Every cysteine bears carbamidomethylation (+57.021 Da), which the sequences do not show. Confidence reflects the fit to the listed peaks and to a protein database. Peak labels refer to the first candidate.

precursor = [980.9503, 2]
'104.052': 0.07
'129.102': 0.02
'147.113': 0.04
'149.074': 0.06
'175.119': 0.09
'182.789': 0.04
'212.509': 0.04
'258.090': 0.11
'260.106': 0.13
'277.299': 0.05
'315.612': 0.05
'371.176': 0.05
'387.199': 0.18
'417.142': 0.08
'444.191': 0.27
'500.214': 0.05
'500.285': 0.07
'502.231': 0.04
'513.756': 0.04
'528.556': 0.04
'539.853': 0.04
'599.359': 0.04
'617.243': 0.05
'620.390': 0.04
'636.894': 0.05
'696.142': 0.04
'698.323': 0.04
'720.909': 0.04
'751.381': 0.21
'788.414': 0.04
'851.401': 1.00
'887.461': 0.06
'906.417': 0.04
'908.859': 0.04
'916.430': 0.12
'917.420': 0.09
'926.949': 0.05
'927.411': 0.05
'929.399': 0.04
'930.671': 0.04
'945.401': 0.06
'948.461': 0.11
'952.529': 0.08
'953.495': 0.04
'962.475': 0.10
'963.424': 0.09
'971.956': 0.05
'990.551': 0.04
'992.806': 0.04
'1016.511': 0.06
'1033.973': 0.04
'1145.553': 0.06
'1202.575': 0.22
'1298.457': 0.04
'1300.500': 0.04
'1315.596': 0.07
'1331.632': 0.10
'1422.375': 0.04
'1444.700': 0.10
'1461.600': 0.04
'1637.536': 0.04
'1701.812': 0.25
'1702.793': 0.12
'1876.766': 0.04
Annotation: M immonium = 104.052 | y(1) = 175.119 | int(PC) = 258.090 | b(2) = 260.106 | int(PCL) = 371.176 | y(3) = 387.199 | int(PCLE) = 500.214 | y(4) = 500.285 | y(5) = 599.359 | y(14)++ = 851.401 | y(7) = 887.461 | y(15)-H2O++ = 906.417 | precursor-H2O++ = 971.956 | y(8) = 1016.511 | y(9) = 1145.553 | y(10) = 1202.575 | y(11) = 1331.632 | y(12) = 1444.700 | b(12) = 1461.600 | y(14) = 1701.812
Ranking:
* MQPCLEGEECKVLPDR (99%)
Modified residues: only the fixed ones | Monoisotopic mass: 1959.8853 Da | Bonds covered: 11 of 15 | Neutral mass: 1959.886 Da | Stretches of unproven order: M1-Q2, P3-C4, C10-K11, P14-D15

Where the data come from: Conditions of this sample: run type: standard. MS/MS fragmentation: HCD. These are synthetic peptides, not a digest.